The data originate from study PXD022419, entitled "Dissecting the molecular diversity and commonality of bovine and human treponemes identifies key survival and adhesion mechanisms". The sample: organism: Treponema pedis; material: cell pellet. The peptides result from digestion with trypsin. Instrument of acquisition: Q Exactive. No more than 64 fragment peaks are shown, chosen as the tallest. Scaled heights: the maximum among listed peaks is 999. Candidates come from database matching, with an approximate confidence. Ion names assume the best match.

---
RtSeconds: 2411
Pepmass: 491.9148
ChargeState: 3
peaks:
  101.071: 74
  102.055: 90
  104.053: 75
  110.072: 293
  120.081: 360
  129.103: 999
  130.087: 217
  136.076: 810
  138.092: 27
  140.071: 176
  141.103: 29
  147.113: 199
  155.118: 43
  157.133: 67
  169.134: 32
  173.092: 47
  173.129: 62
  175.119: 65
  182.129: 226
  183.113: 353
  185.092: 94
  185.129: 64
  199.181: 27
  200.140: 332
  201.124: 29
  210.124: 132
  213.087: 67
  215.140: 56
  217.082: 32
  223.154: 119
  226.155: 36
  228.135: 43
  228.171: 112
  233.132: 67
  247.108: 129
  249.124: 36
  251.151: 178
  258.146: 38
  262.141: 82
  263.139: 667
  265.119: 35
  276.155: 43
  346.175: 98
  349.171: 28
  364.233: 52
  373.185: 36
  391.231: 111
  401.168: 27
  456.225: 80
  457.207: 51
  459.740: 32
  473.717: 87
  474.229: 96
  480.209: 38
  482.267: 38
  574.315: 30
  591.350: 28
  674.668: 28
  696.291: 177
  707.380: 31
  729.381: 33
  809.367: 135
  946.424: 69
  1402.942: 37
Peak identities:
102.055 a1
104.053 immonium M
110.072 immonium H
129.103 y1-H2O
130.087 y1-NH3
147.113 y1
213.087 b2-H2O
262.141 y2
349.171 y3
473.717 y8++
480.209 y4
696.291 y6
809.367 y7
946.424 y8
Peptide: ETALLHISEMSDK (99%)
Formula: C62H104N16O23S; Error: +3.0 ppm; Share of listed intensity explained: 32%; Backbone bonds with an ion: 7 of 12; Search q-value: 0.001; From protein: Tex protein (TPE_1888, S5ZP07); Residues the ladder does not order: E1-L5, S8-E9